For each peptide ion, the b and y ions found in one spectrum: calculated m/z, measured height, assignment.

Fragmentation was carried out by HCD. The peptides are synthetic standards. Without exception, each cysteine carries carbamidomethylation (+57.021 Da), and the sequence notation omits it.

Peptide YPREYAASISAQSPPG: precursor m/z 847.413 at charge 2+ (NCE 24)
173.092 / 0.088 "y2" | 270.145 / 1.000 "y3" | 357.177 / 0.152 "y4" | 417.224 / 0.005 "b3"
485.235 / 0.011 "y5" | 526.264 / 0.004 "b9++" | 546.267 / 0.005 "b4" | 556.273 / 0.013 "y6"
569.780 / 0.011 "b10++" | 605.299 / 0.006 "b11++" | 643.305 / 0.030 "y7" | 669.328 / 0.024 "b12++"
709.330 / 0.013 "b5" | 712.844 / 0.080 "b13++" | 756.389 / 0.009 "y8" | 761.370 / 0.059 "b14++"
765.881 / 0.007 "y15++" | 780.367 / 0.022 "b6" | 809.897 / 0.011 "b15++" | 843.421 / 0.012 "y9"
851.405 / 0.040 "b7" | 914.458 / 0.004 "y10" | 938.437 / 0.025 "b8" | 1051.521 / 0.090 "b9"
1138.553 / 0.037 "b10" | 1209.590 / 0.053 "b11" | 1337.648 / 0.161 "b12" | 1424.680 / 0.483 "b13"

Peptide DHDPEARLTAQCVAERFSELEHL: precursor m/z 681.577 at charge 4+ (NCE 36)
132.102 / 0.051 "y1" | 253.093 / 1.000 "b2" | 269.161 / 0.403 "y2" | 368.120 / 0.467 "b3"
398.203 / 0.040 "y3" | 411.180 / 0.021 "b7++" | 465.173 / 0.003 "b4" | 467.723 / 0.006 "b8++"
511.287 / 0.022 "y4" | 515.769 / 0.015 "y8++" | 518.246 / 0.016 "b9++" | 553.765 / 0.008 "b10++"
580.291 / 0.005 "y9++" | 594.215 / 0.027 "b5" | 617.794 / 0.026 "b11++" | 665.344 / 0.011 "y11++"
697.810 / 0.020 "b12++" | 710.697 / 0.067 "y18+++" | 738.340 / 0.039 "b19+++" | 745.359 / 0.016 "y12++"
747.344 / 0.006 "b13++" | 753.711 / 0.007 "y19+++" | 776.034 / 0.026 "b20+++" | 786.062 / 0.306 "y20+++"
809.388 / 0.008 "y13++" | 819.048 / 0.059 "b21+++" | 824.404 / 0.095 "y21+++" | 844.907 / 0.009 "y14++"
874.430 / 0.008 "y7" | 895.431 / 0.008 "y15++" | 1030.532 / 0.080 "y8" | 1107.006 / 0.033 "b19++"
1163.548 / 0.014 "b20++" | 1228.069 / 0.006 "b21++"

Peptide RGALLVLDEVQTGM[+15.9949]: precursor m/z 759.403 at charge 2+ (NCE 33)
166.053 / 1.000 "y1" | 223.075 / 0.563 "y2" | 324.122 / 0.434 "y3" | 452.181 / 0.130 "y4"
511.335 / 0.129 "b5" | 610.404 / 0.135 "b6" | 723.488 / 0.087 "b7" | 838.515 / 0.136 "b8"
967.557 / 0.294 "b9" | 1194.684 / 0.224 "b11" | 1295.732 / 0.114 "b12"

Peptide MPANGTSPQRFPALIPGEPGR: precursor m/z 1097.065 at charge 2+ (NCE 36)
175.119 / 0.229 "y1" | 329.193 / 1.000 "y3" | 612.310 / 0.465 "y6" | 725.394 / 0.080 "y7"
767.928 / 0.090 "y14++" | 1006.568 / 0.263 "y10" | 1153.636 / 0.184 "y11" | 1355.652 / 0.075 "b13"
1468.737 / 0.088 "b14" | 1581.821 / 0.226 "b15" | 1864.937 / 0.157 "b18"

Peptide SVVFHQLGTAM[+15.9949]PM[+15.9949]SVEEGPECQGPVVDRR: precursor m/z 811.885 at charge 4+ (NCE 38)
166.114 / 0.349 "y2++" | 175.119 / 1.000 "y1" | 187.108 / 0.708 "b2" | 286.176 / 0.226 "b3"
331.220 / 0.866 "y2" | 399.733 / 0.070 "y7++" | 446.247 / 0.056 "y3" | 543.777 / 0.222 "y9++"
570.303 / 0.262 "b5" | 656.825 / 0.151 "y11++" | 685.336 / 0.827 "y12++" | 686.651 / 0.124 "y18+++"
698.362 / 0.359 "b6" | 749.857 / 0.316 "y13++" | 809.392 / 0.070 "b15++" | 811.446 / 0.306 "b7"
814.378 / 0.430 "y14++" | 863.912 / 0.241 "y15++" | 868.468 / 0.135 "b8" | 907.429 / 0.574 "y16++"
969.515 / 0.136 "b9" | 1029.473 / 0.119 "y18++" | 1040.552 / 0.158 "b10" | 1187.588 / 0.170 "b11"

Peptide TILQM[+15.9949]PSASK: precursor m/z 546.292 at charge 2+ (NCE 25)
147.113 / 0.022 "y1" | 215.139 / 0.706 "b2" | 234.145 / 0.052 "y2" | 305.182 / 0.024 "y3"
318.655 / 0.005 "y6++" | 328.223 / 0.111 "b3" | 382.684 / 0.075 "y7++" | 392.214 / 0.009 "y4"
439.226 / 0.766 "y8++" | 456.282 / 0.046 "b4" | 489.267 / 0.339 "y5" | 495.768 / 0.064 "y9++"
603.317 / 0.054 "b5" | 636.302 / 0.303 "y6" | 700.370 / 0.030 "b6" | 764.361 / 0.328 "y7"
787.402 / 0.004 "b7" | 858.439 / 0.012 "b8" | 877.445 / 1.000 "y8" | 945.471 / 0.006 "b9"
990.529 / 0.007 "y9"

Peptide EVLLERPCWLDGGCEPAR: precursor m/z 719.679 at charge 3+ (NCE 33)
175.119 / 0.219 "y1" | 229.118 / 0.336 "b2" | 316.645 / 0.016 "y5++" | 342.202 / 0.090 "b3"
343.209 / 0.334 "y3" | 472.251 / 0.095 "y4" | 632.282 / 0.077 "y5" | 689.304 / 0.105 "y6"
740.430 / 0.025 "b6" | 746.325 / 0.721 "y7" | 787.354 / 0.206 "y13++" | 851.875 / 0.519 "y14++"
861.352 / 0.769 "y8" | 908.417 / 0.769 "y15++" | 964.959 / 1.000 "y16++" | 974.436 / 0.140 "y9"
997.514 / 0.068 "b8" | 1014.493 / 0.029 "y17++" | 1160.515 / 0.022 "y10" | 1183.593 / 0.171 "b9"
1417.599 / 0.028 "y12"

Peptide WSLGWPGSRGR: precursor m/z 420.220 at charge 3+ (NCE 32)
175.119 / 0.139 "y1" | 232.140 / 0.048 "y2" | 238.140 / 0.008 "y4++" | 266.651 / 0.026 "y5++"
274.119 / 0.061 "b2" | 315.178 / 0.922 "y6++" | 387.203 / 0.008 "b3" | 388.242 / 0.007 "y3"
408.217 / 0.156 "y7++" | 436.728 / 0.789 "y8++" | 444.224 / 0.023 "b4" | 475.274 / 0.017 "y4"
493.270 / 0.649 "y9++" | 532.295 / 0.048 "y5" | 536.786 / 1.000 "y10++" | 629.348 / 0.370 "y6"
815.427 / 0.013 "y7" | 872.449 / 0.037 "y8"

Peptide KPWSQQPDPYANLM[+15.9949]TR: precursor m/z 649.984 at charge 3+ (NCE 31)
175.119 / 0.098 "y1" | 212.105 / 0.014 "y3++" | 226.155 / 0.123 "b2" | 276.167 / 0.045 "y2"
314.166 / 0.048 "b5++" | 378.195 / 0.037 "b6++" | 412.234 / 0.118 "b3" | 423.202 / 0.081 "y3"
484.235 / 0.028 "b8++" | 491.245 / 0.317 "y8++" | 499.266 / 0.049 "b4" | 532.762 / 0.024 "b9++"
536.286 / 0.081 "y4" | 597.285 / 0.037 "y10++" | 614.293 / 0.009 "b10++" | 627.325 / 0.211 "b5"
650.329 / 1.000 "y5" | 721.366 / 0.412 "y6" | 755.383 / 0.385 "b6" | 852.436 / 0.012 "b7"
884.429 / 0.161 "y7" | 887.417 / 0.035 "b15++" | 910.425 / 0.015 "y15++" | 967.463 / 0.267 "b8"
981.482 / 0.371 "y8" | 1064.516 / 0.010 "b9" | 1096.509 / 0.027 "y9" | 1193.562 / 0.039 "y10"
1227.579 / 0.012 "b10"

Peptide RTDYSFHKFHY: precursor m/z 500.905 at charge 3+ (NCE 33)
182.081 / 1.000 "y1" | 319.140 / 0.285 "y2" | 366.185 / 0.221 "y5++" | 373.183 / 0.544 "b3"
466.208 / 0.150 "y3" | 518.254 / 0.241 "b8++" | 536.246 / 0.308 "b4" | 591.788 / 0.219 "b9++"
594.303 / 0.333 "y4" | 623.278 / 0.567 "b5" | 731.362 / 0.130 "y5" | 770.347 / 0.545 "b6"